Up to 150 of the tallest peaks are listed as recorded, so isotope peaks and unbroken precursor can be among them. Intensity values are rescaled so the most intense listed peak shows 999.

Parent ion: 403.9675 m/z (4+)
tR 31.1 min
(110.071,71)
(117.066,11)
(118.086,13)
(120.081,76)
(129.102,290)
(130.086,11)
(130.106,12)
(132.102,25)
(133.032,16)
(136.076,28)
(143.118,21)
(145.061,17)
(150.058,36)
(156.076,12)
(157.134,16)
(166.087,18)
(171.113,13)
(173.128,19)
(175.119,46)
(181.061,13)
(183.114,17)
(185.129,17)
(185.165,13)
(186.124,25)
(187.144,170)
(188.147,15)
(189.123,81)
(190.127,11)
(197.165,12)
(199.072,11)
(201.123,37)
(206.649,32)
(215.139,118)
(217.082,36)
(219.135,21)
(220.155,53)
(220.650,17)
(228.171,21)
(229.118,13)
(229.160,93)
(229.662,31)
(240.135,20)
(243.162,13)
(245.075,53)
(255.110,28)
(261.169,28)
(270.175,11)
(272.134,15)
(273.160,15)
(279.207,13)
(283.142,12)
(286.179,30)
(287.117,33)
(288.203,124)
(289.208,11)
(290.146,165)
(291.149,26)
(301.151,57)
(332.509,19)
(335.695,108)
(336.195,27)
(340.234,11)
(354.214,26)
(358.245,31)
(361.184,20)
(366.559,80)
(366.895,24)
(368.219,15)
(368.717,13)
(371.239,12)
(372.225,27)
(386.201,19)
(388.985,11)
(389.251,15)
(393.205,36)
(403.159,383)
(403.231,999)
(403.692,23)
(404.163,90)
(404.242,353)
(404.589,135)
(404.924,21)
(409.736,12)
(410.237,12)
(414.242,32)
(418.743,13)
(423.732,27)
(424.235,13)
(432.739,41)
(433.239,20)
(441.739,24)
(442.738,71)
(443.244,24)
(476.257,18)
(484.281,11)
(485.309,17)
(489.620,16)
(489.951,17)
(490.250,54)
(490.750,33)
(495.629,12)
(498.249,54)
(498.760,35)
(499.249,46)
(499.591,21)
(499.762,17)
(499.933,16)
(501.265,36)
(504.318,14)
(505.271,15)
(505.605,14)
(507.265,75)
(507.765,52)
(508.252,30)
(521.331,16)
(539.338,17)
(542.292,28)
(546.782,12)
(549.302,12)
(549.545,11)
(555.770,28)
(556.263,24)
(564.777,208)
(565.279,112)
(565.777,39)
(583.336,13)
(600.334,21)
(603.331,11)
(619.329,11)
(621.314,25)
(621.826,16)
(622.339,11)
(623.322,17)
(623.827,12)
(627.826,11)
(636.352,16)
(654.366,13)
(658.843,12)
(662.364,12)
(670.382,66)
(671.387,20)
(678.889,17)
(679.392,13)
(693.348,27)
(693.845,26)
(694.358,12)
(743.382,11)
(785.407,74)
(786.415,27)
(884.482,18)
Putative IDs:
#1 VKGSIDEVDKRVHM, near certain
Modifications: none; Precursor mass error: +0.4 ppm; Protein match: 26S proteasome non-ATPase regulatory subunit 13 (PSMD13, Q9UNM6); Position in protein: 320-333; Residues the ladder does not order: G3-S4, R11-V12
Annotated peaks: 150.058 y1, 287.117 y2, 542.292 y4, 670.382 y5, 335.695 y5²⁺, 785.407 y6, 393.205 y6²⁺, 884.482 y7, 442.738 y7²⁺, 507.265 y8²⁺, 564.777 y9²⁺, 621.314 y10²⁺, 693.348 y12²⁺, 505.271 y13³⁺, 228.171 b2, 372.225 b4, 485.309 b5, 243.162 b5²⁺, 600.334 b6, 498.249 y8-H2O²⁺, 498.760 y8-NH3²⁺, 555.770 y9-H2O²⁺, 556.263 y9-NH3²⁺, 354.214 b4-H2O, 521.331 KRVH internal, 110.071 immonium H, 336.195 y5²⁺ 13C, 443.244 y7²⁺ 13C, 505.605 y13³⁺ 13C, 507.765 y8²⁺ 13C, 565.279 y9²⁺ 13C, 565.777 y9²⁺ 13C2, 671.387 y5 13C, 693.845 y12²⁺ 13C, 786.415 y6 13C

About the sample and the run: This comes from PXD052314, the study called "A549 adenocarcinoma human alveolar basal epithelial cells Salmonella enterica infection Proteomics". Organisms in this study: Escherichia coli and Homo sapiens. Conditions of this sample: strain: A549; material: cells. A protease was not used on the sample before the peptides were measured. Acquired on Orbitrap Exploris 480 with HCD.